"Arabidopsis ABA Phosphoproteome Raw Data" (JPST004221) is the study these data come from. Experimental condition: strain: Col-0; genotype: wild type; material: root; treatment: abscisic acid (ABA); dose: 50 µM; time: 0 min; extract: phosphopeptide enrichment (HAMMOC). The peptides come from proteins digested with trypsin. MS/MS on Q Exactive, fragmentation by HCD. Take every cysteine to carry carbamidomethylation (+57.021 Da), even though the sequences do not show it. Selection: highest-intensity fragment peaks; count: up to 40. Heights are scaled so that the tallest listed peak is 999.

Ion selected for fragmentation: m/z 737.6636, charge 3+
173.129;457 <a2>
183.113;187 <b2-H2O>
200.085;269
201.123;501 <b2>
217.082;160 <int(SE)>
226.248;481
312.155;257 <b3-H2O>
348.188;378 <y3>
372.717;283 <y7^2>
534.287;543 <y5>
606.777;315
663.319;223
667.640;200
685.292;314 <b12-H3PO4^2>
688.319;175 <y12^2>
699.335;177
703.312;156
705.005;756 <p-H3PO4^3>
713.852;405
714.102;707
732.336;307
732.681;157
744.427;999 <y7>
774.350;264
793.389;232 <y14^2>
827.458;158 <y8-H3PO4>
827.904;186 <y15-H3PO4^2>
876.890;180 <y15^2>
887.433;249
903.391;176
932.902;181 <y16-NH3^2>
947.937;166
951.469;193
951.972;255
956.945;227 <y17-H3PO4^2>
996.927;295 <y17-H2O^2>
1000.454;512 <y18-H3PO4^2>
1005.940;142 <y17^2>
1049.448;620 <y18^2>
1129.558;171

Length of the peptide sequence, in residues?
It contains 19 residues.

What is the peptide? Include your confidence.
ISEES(+79.97)PIHNQAT(+79.97)PISVSNK (99%)